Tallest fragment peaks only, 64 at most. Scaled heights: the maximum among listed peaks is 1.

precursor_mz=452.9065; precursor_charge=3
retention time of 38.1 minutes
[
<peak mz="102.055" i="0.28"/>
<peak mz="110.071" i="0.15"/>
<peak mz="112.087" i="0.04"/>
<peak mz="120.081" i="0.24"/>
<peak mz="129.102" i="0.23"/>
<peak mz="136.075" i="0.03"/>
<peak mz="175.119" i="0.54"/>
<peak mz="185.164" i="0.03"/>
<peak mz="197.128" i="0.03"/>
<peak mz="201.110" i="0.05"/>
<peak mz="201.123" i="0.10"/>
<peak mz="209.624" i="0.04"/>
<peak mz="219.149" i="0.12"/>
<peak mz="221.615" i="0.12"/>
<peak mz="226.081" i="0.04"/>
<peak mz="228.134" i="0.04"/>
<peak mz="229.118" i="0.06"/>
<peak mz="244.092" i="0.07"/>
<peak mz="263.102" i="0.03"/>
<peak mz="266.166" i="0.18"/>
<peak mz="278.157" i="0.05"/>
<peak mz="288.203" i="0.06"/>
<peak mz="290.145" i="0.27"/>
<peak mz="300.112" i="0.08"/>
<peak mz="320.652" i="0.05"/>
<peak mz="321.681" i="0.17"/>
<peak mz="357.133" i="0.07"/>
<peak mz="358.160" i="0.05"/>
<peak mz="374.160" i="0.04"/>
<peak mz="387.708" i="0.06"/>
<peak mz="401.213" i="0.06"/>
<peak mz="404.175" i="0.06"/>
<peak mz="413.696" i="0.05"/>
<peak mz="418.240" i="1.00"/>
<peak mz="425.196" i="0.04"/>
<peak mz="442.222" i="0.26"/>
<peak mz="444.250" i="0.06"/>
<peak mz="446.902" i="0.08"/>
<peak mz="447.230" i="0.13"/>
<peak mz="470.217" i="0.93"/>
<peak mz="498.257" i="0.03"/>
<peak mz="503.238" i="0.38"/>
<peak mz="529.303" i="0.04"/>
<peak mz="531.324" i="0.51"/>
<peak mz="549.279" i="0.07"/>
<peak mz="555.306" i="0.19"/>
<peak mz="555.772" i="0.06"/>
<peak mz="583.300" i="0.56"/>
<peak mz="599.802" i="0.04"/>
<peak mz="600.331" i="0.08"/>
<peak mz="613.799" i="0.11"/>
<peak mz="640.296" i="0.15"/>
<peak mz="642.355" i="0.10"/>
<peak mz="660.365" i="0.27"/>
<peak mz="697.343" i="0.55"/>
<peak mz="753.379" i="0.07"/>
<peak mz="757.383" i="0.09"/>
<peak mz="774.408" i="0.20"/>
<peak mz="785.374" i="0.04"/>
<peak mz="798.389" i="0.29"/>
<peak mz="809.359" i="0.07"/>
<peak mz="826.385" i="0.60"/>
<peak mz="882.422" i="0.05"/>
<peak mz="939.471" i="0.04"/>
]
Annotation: {"y1": 175.119, "y2": 290.145, "y3": 418.240, "y3++": 209.624, "y4": 531.324, "y4++": 266.166, "y5": 660.365, "y6": 774.408, "y6++": 387.708, "y7++": 444.250, "y9++": 529.303, "b2": 300.112, "b3": 357.133, "b4": 470.217, "b5": 583.300, "b6": 697.343, "b7": 826.385, "b7++": 413.696, "b8": 939.471, "y3-NH3": 401.213, "y3-NH3++": 201.110, "y5-H2O": 642.355, "y5-H2O++": 321.681, "y6-NH3": 757.383, "b7-NH3": 809.359, "a4": 442.222, "a5": 555.306, "a7": 798.389, "prec-H2O+++": 446.902, "prec-NH3+++": 447.230, "internal NE-H2O": 226.081, "internal LN": 228.134, "internal NE": 244.092, "immonium E": 102.055, "immonium R-NH3": 112.087}
Putative peptide: C[Pyro-carbamidomethyl]RGILNEIKDR (more likely than not, 75%)
Neutral mass: 1355.698 Da

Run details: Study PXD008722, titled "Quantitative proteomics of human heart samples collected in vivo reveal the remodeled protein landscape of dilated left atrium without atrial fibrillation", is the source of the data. Species: Homo sapiens. Experimental condition: material: right atrium biopsy; clinical group: mitral valve regurgitation; fraction: 11. Proteins were proteolysed with trypsin. Acquired on Q Exactive with HCD.